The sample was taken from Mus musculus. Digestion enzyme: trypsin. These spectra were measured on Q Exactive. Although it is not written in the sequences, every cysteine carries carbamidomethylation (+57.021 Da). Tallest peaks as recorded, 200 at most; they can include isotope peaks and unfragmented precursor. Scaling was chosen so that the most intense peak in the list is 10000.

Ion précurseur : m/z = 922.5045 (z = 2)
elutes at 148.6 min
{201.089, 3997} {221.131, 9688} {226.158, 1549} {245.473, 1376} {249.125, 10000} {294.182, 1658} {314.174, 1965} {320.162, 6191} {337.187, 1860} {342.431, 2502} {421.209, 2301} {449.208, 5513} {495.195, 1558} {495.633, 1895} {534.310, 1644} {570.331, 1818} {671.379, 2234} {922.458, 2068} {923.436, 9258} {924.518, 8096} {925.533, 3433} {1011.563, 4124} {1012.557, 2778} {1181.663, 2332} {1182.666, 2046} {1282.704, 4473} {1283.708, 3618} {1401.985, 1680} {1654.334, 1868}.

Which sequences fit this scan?
TFAEITGLSPGVTYLFK
ID confidence: 99%

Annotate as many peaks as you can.
294.182 = y2, 570.331 = y4, 671.379 = y5, 924.518 = y8, 1011.563 = y9, 1181.663 = y11, 1282.704 = y12, 249.125 = b2, 320.162 = b3, 449.208 = b4, 221.131 = a2, 421.209 = a4, 201.089 = int(AE), 314.174 = int(AEI), 1182.666 = y11+i, 1283.708 = y12+i

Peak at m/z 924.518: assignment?
The peak at m/z 924.518 is assigned to y8, which represents the last 8 residues (PGVTYLFK), charge 1+.